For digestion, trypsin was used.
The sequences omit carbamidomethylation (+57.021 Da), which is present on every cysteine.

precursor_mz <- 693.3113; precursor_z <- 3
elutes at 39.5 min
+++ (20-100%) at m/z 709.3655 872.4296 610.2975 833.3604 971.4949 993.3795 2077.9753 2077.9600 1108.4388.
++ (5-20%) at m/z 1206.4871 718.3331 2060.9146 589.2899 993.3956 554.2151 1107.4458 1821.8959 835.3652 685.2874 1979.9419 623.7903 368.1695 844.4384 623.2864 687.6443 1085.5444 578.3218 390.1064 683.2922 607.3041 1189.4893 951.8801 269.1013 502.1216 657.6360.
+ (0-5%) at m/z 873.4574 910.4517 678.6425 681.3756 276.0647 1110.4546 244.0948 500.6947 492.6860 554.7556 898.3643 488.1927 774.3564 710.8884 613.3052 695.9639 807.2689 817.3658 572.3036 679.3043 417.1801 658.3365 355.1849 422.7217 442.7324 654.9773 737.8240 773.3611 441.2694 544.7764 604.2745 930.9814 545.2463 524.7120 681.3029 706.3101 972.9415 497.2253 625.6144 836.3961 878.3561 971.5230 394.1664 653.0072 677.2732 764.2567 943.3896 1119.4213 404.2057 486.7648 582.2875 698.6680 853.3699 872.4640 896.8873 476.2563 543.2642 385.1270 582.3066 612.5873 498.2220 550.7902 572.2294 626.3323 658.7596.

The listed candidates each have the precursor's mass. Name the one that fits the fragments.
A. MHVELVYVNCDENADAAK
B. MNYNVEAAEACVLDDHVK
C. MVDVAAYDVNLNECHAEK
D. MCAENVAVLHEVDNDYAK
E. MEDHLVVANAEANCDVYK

A fits best. b and y ions matched in the spectrum: 18 for A, 1 for B, 1 for C, 0 for D and 1 for E.

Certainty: 99%
Peaks accounted for: b6 = 709.3655; b7 = 872.4296; b5 = 610.2975; y8 = 833.3604; b8 = 971.4949; y11 = 1206.4871; y7 = 718.3331; y6 = 589.2899; y9 = 993.3956; y10 2+ = 554.2151; y10 = 1107.4458; y12 2+ = 685.2874; b10 2+ isotope = 623.7903; b3 = 368.1695; a7 = 844.4384; b10 2+ = 623.2864; precursor-NH3 3+ = 687.6443; b9 = 1085.5444; int. NCD = 390.1064; y11-NH3 = 1189.4893; b2 = 269.1013; a6 = 681.3756; int. CD = 276.0647; y9-H2O 2+ = 488.1927; y8 2+ = 417.1801; b6 2+ = 355.1849; int. VELV = 441.2694; b4 = 497.2253; y4 = 404.2057; y16-NH3 2+ = 896.8873; b9 2+ = 543.2642; a5 = 582.3066